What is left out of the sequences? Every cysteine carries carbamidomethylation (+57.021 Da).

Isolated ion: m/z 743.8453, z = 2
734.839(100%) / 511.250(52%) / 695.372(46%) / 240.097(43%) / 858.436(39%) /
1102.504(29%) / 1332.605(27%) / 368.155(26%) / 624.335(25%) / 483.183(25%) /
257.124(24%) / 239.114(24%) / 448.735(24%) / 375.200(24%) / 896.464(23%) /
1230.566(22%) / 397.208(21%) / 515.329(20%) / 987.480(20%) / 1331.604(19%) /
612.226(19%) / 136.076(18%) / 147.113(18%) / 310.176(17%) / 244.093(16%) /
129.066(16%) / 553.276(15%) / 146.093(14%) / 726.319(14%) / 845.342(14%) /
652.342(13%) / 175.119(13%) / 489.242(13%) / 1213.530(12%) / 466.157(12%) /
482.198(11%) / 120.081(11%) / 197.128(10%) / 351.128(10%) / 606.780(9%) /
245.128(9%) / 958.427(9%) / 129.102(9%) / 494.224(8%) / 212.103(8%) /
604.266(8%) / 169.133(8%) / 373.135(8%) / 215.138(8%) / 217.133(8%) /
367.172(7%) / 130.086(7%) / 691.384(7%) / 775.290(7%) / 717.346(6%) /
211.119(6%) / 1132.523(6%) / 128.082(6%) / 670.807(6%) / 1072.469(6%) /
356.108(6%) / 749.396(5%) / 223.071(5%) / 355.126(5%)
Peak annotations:
147.113 → y1
310.176 → y2
397.208 → y3
511.250 → y4
624.335 → y5
695.372 → y6
858.436 → y7
987.480 → y8
1102.504 → y9
1230.566 → y10
257.124 → b2
129.102 → y1-H2O
130.086 → y1-NH3
494.224 → y4-NH3
1213.530 → y10-NH3
606.780 → y10-H2O²⁺
670.807 → y11-H2O²⁺
239.114 → b2-H2O
240.097 → b2-NH3
367.172 → b3-H2O
368.155 → b3-NH3
482.198 → b4-H2O
483.183 → b4-NH3
612.226 → b5-NH3
775.290 → b6-NH3
845.342 → b7-H2O
958.427 → b8-H2O
1072.469 → b9-H2O
734.839 → parent-H2O²⁺
244.093 → internal QD
355.126 → internal QDE-H2O
373.135 → internal QDE
136.076 → imm. Y
Putative peptide: QQQDEYAINSYK
Match confidence: 0.99
Intensity explained: 65%
Bonds covered: 10 of 11
From protein: acetyl-CoA C-acetyltransferase (PSYICH_LOCUS9328, A0A9P0CYT3)
Protein positions: 191-202
Protein's organism: Psylliodes chrysocephalus
Precursor neutral mass: 1485.676 Da
Stretches of unproven order: none

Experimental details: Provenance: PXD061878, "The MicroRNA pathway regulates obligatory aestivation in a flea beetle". Sample source (organism): Psylliodes chrysocephalus. The sample: material: whole body, adult females (pool of 4). Digestion: trypsin. Spectra were acquired by HCD fragmentation; the instrument was Q Exactive.